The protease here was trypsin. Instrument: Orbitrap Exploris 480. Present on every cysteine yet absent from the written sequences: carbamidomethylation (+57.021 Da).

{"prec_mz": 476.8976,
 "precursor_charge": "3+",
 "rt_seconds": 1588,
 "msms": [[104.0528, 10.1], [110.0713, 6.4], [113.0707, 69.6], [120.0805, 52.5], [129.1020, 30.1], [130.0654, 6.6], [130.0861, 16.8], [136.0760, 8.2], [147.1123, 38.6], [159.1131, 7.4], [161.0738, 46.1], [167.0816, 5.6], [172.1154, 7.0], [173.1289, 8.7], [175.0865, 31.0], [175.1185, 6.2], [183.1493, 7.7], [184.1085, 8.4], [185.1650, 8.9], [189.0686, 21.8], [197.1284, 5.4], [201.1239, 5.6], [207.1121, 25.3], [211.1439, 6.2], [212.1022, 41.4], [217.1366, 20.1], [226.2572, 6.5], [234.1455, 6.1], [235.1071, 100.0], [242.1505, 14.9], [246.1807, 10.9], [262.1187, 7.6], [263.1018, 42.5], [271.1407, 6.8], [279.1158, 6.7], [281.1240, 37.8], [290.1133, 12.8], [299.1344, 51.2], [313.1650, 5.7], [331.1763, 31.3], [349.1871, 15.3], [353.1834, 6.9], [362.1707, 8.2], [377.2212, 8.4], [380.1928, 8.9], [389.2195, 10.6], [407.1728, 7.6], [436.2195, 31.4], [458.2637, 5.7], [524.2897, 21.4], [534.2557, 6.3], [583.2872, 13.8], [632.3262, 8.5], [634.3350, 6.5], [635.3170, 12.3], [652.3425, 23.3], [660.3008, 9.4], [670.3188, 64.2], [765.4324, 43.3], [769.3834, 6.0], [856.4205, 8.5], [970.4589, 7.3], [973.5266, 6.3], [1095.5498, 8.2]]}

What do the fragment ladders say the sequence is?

Precursor at m/z 476.8976 and 3+, hence neutral mass 1427.671 Da.

y ladder, starting at 19.018 for water plus a proton, read from the C-terminus:
y1 147.1123: +128.0945 = K
y? 349.1871: +202.0748 = maybe A + M, or D + S; order not shown
y? 436.2195: +87.0324 = S
y? 583.2872: +147.0677 = F
y? 670.3188: +87.0316 = S
y? 769.3834: +99.0646 = V
y? 856.4205: +87.0371 = S
y? 970.4589: +114.0384 = N
Going from the last y ion to the whole peptide (MH+): 458.22 = an open gap

Here is the b series, read from the N-terminus and starting from a proton (1.007):
b2 263.1018: +262.0945 = maybe D + F, or M + M; order not shown
b3 362.1707: +99.0689 = V
b? 660.3008: +298.1301 = an open gap

Joining the ladders at b 362.1707 and y 970.4589: 97.06 = P

What the steps support is <262.0945>VPNSVSFS<202.0748>K; they leave the rest open.

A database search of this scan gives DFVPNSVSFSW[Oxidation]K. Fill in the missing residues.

DF weighs 262.095, for the gap of 262.0945.
W[Oxidation] weighs 202.074, for the gap of 202.0748.
The whole peptide comes to 1427.672 Da, against 1427.671 measured.

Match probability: 0.90
Marked peaks:
| m/z | ion |
|---|---|
| 235.1071 | a2 |
| 670.3188 | y5 |
| 120.0805 | F immonium |
| 299.1344 | int PNS |
| 263.1018 | b2 |
| 147.1123 | y1 |
| 281.1240 | int PNS-H2O |
| 436.2195 | y3 |
| 331.1763 | y2-H2O |
| 129.1020 | y1-H2O |
| 130.0861 | y1-NH3 |
| 349.1871 | y2 |
| 583.2872 | y4 |
| 660.3008 | b6 |
| 856.4205 | y7 |
| 362.1707 | b3 |
| 970.4589 | y8 |
| 534.2557 | y9^2+ |
| 769.3834 | y6 |